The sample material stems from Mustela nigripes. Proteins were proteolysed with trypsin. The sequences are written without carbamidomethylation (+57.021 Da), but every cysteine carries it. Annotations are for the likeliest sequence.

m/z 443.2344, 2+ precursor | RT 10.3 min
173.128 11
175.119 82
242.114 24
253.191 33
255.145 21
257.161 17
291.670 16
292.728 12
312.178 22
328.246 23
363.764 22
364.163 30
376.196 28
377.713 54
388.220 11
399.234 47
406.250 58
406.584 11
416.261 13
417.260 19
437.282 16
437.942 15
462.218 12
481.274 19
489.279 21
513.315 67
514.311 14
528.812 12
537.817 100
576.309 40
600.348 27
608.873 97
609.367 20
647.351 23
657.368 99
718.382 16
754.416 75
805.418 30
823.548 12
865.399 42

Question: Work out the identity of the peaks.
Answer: y1 +R = 175.119, y4 +AVA = 416.261, y5 +P = 513.315, y5^2+ = 257.161, y6 +S = 600.348, y7 +G = 657.368, y8 +P = 754.416, y8^2+ = 377.713, y4-NH3 = 399.234, y6-H2O^2+ = 291.670, PGS internal = 242.114

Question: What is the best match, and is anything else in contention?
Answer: {"MPGSPAVAR": 0.99}

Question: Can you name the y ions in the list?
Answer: y1, y4, y5, y6, y7 and y8.

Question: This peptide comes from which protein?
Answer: Family with sequence similarity 71 member B (GARIN3, M3YPY4, Mustela putorius), residues 250 to 258.

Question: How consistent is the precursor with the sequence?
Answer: The error is +0.5 ppm relative to the theoretical m/z of 443.2342.

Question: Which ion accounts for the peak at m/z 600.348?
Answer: The ion observed at m/z 600.348 is y6. It represents the last 6 residues (SPAVAR), charge 1+.